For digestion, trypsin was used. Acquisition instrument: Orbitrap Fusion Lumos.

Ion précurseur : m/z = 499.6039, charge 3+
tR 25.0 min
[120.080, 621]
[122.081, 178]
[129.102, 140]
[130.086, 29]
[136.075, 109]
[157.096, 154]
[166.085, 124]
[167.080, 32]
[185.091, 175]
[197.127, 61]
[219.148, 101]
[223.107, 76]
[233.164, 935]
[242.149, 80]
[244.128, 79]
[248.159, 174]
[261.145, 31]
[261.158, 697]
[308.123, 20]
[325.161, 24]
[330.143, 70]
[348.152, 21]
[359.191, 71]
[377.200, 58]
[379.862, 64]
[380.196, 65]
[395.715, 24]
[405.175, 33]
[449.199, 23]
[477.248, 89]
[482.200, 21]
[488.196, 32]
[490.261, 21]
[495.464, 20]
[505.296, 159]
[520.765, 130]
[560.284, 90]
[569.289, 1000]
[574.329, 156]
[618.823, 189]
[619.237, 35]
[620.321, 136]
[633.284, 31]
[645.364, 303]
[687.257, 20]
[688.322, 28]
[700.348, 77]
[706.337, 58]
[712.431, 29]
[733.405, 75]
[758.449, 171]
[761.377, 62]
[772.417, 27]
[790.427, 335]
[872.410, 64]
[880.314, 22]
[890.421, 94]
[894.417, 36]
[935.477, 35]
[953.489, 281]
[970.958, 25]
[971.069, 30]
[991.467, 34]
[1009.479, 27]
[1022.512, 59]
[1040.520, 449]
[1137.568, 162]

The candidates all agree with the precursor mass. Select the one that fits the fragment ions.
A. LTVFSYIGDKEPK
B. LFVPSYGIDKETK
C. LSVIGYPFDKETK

B fits best. Matched b and y ions by option: 0 for A, 15 for B and 4 for C.

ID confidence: 0.99
Labelled peaks:
120.080,immonium F
129.102,y1-H2O
130.086,y1-NH3
136.075,immonium Y
157.096,int. PS-CO
167.080,int. PS-H2O
185.091,int. PS
197.127,int. VP
233.164,a2
244.128,int. DK
248.159,y2
261.158,b2
308.123,int. SYG
330.143,int. PSY-H2O
348.152,int. PSY
359.191,y3-H2O
377.200,y3
379.862,y10 3+
380.196,y10 3+ 13C
395.715,y7 2+
405.175,int. PSYG
449.199,int. YGID
477.248,y8 2+
505.296,y4
520.765,y9 2+
560.284,y10-H2O 2+
569.289,y10 2+
618.823,y11 2+
620.321,y5
633.284,int. PSYGID
733.405,y6
772.417,y7-H2O
790.427,y7
935.477,y8-H2O
953.489,y8
1022.512,y9-H2O
1040.520,y9
1137.568,y10